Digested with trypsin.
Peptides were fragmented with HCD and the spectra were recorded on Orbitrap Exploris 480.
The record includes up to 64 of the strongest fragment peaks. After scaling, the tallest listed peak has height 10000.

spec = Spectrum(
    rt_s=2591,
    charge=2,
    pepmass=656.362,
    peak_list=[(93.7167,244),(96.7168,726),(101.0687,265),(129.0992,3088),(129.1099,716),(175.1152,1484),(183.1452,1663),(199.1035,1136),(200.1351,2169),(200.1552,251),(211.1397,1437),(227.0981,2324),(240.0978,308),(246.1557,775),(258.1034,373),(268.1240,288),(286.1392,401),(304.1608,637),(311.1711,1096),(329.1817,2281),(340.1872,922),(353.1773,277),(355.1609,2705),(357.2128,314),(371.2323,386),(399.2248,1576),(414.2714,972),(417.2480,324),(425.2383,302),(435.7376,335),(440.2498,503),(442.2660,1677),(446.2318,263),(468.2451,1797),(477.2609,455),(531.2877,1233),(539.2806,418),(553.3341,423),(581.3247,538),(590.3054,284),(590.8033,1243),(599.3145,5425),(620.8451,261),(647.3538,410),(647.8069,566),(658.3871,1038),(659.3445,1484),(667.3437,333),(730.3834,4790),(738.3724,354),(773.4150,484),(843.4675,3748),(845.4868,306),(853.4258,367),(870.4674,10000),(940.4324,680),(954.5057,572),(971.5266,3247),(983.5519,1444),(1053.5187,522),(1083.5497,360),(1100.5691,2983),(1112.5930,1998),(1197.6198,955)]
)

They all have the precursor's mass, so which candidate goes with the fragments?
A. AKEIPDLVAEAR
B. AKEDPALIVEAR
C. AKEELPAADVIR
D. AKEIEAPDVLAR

A, that is, AKEIPDLVAEAR. How many b and y ions match? 11 for A, 5 for B, 4 for C and 8 for D.

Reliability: fairly high
Fragment matches: y2 at 246.1557; b3-H2O at 311.1711; b3 at 329.1817; int. DLVA at 399.2248; a4 at 414.2714; b4-NH3 at 425.2383; y8++ at 435.7376; b4 at 442.2660; y4 at 446.2318; y11++ at 620.8451; y6 at 658.3871; y7 at 773.4150; y8 at 870.4674; y9 at 983.5519; y10 at 1112.5930
Further peaks fit a co-eluting peptide: LPEQLAQNIER (2+, m/z 655.86): y2 at 304.1608; b3 at 340.1872; y3 at 417.2480; b4 at 468.2451; y4 at 531.2877; b5 at 581.3247; y5 at 659.3445; y6 at 730.3834; y7 at 843.4675; y8 at 971.5266; y9 at 1100.5691; y10 at 1197.6198